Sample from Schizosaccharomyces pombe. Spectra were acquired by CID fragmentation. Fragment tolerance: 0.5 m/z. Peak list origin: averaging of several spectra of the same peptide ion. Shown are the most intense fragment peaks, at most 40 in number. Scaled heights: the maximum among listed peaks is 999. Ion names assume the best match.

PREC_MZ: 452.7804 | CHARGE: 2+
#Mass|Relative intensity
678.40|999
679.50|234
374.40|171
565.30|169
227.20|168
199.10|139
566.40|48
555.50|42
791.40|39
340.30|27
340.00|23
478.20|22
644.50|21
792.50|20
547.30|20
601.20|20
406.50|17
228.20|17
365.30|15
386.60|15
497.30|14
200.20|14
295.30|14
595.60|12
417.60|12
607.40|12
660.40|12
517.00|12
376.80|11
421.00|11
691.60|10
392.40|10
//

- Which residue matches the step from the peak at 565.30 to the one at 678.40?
  The observed gap, 113.10, agrees with the residue mass of leucine or isoleucine (L/I), 113.08.

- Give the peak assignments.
  478.20 → y4
565.30 → y5
678.40 → y6
791.40 → y7
227.20 → b2
340.30 → b3
199.10 → a2
566.40 → y5 iso1
679.50 → y6 iso1
792.50 → y7 iso1

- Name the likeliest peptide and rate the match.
  ILISLSMK, probability 99%

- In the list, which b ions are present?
  b2 and b3.

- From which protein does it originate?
  Actin-related protein 2/3 complex subunit 2 (arc2, O14241), residues 50 to 57.